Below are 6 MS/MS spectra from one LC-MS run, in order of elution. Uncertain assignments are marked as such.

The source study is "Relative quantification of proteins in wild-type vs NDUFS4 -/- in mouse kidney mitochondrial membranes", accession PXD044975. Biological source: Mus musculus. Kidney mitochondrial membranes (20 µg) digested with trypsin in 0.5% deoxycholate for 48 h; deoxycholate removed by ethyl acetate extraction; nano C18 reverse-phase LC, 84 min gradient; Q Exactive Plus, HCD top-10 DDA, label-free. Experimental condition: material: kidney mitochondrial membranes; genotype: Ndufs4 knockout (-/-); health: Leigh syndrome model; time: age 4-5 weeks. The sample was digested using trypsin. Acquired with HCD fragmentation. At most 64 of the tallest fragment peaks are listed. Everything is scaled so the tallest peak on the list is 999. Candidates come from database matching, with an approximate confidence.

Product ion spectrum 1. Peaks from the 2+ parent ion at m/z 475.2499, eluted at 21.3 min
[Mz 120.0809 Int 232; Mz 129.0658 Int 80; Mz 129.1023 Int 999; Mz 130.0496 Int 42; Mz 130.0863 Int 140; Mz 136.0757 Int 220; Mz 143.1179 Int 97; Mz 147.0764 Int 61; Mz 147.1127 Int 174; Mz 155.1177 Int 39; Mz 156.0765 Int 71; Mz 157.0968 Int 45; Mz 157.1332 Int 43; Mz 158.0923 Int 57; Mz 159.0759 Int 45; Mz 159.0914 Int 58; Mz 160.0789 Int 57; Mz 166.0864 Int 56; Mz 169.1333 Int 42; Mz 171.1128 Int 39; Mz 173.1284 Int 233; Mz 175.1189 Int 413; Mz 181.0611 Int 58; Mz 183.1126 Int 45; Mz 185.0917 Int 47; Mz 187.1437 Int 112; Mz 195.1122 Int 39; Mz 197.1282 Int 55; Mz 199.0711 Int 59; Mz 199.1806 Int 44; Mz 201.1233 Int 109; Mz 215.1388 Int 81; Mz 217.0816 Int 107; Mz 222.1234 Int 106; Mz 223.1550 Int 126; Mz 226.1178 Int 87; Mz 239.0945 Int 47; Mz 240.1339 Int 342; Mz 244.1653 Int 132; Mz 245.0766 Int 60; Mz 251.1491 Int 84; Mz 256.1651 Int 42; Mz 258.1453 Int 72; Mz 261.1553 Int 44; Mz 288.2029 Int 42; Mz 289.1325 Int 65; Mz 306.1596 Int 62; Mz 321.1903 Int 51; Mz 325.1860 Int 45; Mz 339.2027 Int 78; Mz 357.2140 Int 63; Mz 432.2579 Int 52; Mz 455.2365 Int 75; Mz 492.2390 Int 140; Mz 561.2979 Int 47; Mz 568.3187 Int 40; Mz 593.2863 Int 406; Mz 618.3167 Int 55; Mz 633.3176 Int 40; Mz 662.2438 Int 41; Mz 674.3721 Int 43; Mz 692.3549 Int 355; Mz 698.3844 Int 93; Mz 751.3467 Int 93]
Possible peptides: {"EKVTWMR": 0.99}
PTMs: none; Theoretical neutral mass: 948.4851 Da; Mass error: +0.1 ppm
Peak labels:
ion	m/z
y1	175.1189
y2	306.1596
y3	492.2390
y4	593.2863
y5	692.3549
b2	258.1453
b3	357.2140
y1-NH3	158.0923
y2-NH3	289.1325
b2-H2O	240.1339
b3-H2O	339.2027
immonium W	159.0914

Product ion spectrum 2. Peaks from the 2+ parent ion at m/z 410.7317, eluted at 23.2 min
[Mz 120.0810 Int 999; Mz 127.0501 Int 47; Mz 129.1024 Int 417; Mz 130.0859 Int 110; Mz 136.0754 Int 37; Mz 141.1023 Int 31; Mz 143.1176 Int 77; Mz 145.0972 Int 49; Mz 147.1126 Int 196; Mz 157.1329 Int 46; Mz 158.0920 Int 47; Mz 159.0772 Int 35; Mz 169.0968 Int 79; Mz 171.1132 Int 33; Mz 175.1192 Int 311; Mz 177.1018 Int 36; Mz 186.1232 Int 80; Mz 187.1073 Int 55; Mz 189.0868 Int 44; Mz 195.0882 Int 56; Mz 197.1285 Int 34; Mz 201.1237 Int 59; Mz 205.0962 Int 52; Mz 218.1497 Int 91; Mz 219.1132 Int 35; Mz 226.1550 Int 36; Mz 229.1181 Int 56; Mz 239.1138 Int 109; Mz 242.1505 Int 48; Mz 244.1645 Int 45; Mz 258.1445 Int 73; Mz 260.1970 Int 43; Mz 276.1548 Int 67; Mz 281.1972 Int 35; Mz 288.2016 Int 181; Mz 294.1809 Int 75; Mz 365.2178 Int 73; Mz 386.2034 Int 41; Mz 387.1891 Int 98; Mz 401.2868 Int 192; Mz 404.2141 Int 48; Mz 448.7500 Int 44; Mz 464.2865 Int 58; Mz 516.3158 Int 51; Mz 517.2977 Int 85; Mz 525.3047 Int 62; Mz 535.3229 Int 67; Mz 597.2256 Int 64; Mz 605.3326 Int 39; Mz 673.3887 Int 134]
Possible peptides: {"FGVIQEK": 0.99}
PTMs: none; Theoretical neutral mass: 819.4491 Da; Mass error: -0.3 ppm
Peak labels:
ion	m/z
y1	147.1126
y2	276.1548
y3	404.2141
y4	517.2977
y6	673.3887
b2	205.0962
y1-H2O	129.1024
y1-NH3	130.0859
y2-H2O	258.1445
y3-H2O	386.2034
y3-NH3	387.1891
a2	177.1018
immonium F	120.0810

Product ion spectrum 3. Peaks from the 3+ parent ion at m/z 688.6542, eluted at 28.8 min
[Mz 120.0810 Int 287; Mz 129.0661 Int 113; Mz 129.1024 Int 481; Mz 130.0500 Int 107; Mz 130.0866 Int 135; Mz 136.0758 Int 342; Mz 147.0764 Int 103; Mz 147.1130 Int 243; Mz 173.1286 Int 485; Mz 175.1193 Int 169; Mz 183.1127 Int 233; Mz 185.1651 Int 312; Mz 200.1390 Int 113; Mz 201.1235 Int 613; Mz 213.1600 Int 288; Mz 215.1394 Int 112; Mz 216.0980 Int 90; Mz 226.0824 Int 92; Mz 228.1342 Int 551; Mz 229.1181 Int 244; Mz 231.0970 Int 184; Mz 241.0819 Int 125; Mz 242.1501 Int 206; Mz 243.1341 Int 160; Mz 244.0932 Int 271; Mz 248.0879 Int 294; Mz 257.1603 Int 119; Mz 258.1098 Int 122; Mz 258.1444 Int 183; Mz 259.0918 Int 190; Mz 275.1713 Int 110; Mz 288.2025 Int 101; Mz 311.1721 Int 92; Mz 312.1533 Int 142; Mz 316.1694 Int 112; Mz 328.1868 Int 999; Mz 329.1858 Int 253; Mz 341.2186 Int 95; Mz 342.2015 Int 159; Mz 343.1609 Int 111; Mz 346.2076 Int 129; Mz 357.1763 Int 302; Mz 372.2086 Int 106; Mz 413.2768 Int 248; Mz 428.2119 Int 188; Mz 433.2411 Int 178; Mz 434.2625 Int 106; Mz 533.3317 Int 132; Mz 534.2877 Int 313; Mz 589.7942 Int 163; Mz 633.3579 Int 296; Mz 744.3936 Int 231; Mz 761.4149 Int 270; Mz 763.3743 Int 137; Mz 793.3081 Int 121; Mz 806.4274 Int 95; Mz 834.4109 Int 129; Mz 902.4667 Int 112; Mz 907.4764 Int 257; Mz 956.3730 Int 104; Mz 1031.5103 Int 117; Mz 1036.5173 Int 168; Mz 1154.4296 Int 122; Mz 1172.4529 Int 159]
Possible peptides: {"EEVSDHNYESIQVTSAQK": 0.90}
PTMs: none; Theoretical neutral mass: 2062.9443 Da; Mass error: -1.7 ppm
Peak labels:
ion	m/z
y1	147.1130
y2	275.1713
y3	346.2076
y4	433.2411
y5	534.2877
y6	633.3579
y7	761.4149
b2	259.0918
y1-H2O	129.1024
y1-NH3	130.0866
y2-H2O	257.1603
y2-NH3	258.1444
y3-NH3	329.1858
y7-NH3	744.3936
y7-H2O²⁺	372.2086
b2-H2O	241.0819
b7-H2O	793.3081
b8-H2O	956.3730
b10-H2O	1172.4529
a2	231.0970
int(IQV)	341.2186
immonium Y	136.0758

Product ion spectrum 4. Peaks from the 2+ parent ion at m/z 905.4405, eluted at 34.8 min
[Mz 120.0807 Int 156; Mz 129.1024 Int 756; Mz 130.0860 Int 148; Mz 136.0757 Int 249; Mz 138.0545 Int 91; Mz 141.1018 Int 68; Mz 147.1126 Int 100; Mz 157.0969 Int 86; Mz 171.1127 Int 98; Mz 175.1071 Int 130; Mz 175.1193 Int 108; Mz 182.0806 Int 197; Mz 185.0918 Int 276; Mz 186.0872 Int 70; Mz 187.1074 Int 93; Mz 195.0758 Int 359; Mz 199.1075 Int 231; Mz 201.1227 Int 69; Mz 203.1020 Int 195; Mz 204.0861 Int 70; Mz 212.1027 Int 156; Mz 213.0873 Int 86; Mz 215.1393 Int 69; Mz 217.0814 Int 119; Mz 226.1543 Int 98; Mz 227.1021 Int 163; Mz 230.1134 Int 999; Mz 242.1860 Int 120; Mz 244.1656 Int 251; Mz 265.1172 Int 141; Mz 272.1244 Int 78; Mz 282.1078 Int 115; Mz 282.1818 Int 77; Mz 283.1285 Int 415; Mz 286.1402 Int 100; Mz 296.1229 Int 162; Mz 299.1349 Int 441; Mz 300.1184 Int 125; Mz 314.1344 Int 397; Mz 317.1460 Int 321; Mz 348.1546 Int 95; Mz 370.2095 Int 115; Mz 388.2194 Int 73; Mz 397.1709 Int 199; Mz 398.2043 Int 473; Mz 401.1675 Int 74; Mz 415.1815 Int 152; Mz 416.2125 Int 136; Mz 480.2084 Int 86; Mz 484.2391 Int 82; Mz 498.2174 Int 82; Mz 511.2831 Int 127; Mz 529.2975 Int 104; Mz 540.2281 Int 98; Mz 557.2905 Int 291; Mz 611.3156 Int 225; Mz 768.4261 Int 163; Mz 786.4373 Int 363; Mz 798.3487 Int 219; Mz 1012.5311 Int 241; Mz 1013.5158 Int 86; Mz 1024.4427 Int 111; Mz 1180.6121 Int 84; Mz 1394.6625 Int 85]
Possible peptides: {"TQSVLKEPEPTDTTTY": 0.99}
PTMs: none; Theoretical neutral mass: 1808.8680 Da; Mass error: -0.9 ppm
Peak labels:
ion	m/z
y1	182.0806
y2	283.1285
y7	798.3487
y9	1024.4427
y12	1394.6625
b2	230.1134
b3	317.1460
b4	416.2125
b5	529.2975
b7	786.4373
b9	1012.5311
y2-H2O	265.1172
b2-H2O	212.1027
b2-NH3	213.0873
b3-H2O	299.1349
b3-NH3	300.1184
b4-H2O	398.2043
b5-H2O	511.2831
b7-H2O	768.4261
a4	388.2194
int(PT-CO)	171.1127
int(TT-CO)	175.1071
int(TT-H2O)	185.0918
int(SV)	187.1074
int(PT)	199.1075
int(TT)	203.1020
int(TD)	217.0814
int(EP)	227.1021
int(LK)	242.1860
int(PTD-H2O)	296.1229
int(PTD)	314.1344
int(PTDT)	415.1815
int(KEPE)	484.2391
int(PEPTD)	540.2281
immonium Y	136.0757

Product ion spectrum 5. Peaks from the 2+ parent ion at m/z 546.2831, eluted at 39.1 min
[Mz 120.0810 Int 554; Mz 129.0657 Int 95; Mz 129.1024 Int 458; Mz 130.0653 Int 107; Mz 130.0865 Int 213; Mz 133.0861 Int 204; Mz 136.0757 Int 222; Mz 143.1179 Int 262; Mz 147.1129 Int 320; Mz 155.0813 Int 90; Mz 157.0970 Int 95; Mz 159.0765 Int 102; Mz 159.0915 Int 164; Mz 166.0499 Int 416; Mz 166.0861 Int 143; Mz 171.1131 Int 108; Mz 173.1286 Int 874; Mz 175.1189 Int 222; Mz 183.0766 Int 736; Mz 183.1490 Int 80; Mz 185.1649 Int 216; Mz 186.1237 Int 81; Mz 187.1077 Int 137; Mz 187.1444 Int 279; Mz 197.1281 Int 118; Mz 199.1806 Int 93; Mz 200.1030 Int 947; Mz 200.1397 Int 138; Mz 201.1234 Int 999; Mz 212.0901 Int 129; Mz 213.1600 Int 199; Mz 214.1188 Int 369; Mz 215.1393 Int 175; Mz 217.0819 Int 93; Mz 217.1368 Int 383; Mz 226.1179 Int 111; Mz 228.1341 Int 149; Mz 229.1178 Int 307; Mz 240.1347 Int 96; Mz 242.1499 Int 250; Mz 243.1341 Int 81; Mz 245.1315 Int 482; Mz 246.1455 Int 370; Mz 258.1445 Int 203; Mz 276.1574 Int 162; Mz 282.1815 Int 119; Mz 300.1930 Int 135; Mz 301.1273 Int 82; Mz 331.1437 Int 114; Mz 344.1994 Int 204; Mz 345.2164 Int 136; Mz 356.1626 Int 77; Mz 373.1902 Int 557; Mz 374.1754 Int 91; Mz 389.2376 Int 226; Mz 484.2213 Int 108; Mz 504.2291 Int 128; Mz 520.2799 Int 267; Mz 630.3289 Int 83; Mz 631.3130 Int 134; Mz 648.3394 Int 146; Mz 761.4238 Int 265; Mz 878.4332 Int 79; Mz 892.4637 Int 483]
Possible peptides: {"AQMLQMLEK": 0.99}
PTMs: none; Theoretical neutral mass: 1090.5515 Da; Mass error: +0.1 ppm
Peak labels:
ion	m/z
y1	147.1129
y2	276.1574
y3	389.2376
y4	520.2799
y5	648.3394
y6	761.4238
y7	892.4637
b2	200.1030
b3	331.1437
y1-H2O	129.1024
y1-NH3	130.0865
y2-H2O	258.1445
y5-H2O	630.3289
y5-NH3	631.3130
b2-NH3	183.0766
int(MLE-H2O)	356.1626
int(QML)	373.1902
int(MLE)	374.1754
int(MLQM)	504.2291

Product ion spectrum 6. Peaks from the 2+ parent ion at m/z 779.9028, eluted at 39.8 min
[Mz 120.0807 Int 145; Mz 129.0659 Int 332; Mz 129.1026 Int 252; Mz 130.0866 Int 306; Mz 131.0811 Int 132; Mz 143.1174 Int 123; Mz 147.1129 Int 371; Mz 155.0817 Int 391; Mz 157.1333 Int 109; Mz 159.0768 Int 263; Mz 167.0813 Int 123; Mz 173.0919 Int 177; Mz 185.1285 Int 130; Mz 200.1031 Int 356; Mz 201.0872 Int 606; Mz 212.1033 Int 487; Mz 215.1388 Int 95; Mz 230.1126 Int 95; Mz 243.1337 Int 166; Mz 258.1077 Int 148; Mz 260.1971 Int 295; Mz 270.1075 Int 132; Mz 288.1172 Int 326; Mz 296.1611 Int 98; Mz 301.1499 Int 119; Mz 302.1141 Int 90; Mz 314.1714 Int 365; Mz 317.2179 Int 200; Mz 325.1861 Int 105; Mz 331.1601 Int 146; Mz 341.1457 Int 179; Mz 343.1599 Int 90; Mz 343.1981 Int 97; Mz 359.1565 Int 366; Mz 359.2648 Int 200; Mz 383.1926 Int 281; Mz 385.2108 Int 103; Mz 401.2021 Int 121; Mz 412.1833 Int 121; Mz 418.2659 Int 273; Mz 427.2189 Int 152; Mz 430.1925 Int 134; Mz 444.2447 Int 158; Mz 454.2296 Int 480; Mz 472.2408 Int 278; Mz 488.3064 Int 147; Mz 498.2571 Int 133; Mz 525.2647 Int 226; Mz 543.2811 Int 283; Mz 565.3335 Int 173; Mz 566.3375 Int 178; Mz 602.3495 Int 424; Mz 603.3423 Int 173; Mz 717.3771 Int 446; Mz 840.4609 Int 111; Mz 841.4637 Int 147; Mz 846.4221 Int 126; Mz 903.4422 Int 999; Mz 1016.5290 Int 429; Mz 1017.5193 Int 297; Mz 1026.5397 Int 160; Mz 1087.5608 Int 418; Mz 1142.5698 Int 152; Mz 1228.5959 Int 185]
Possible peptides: {"ASAELALGEN[Deamidated]NEVLK": 0.65, "ASAELALGENN[Deamidated]EVLK": 0.35}
These differ only in where the modification sits.
Peak labels (best match):
ion	m/z
y1	147.1129
y2	260.1971
y3	359.2648
y4	488.3064
y5	602.3495
y6	717.3771
y7	846.4221
y8	903.4422
y9	1016.5290
y10	1087.5608
b2	159.0768
b3	230.1126
b4	359.1565
b5	472.2408
b6	543.2811
y1-H2O	129.1026
y1-NH3	130.0866
b3-H2O	212.1033
b4-H2O	341.1457
b5-H2O	454.2296
b6-H2O	525.2647
a2	131.0811
a4	331.1601
a5	444.2447
int(LA-CO)	157.1333
int(AE-CO)	173.0919
int(LA)	185.1285
int(AE)	201.0872
int(EL-CO)	215.1388
int(EL)	243.1337
int(SAE-H2O)	270.1075
int(SAE)	288.1172
int(AEL-H2O)	296.1611
int(AEL)	314.1714
int(NEV)	343.1599
int(AELA)	385.2108
int(SAEL)	401.2021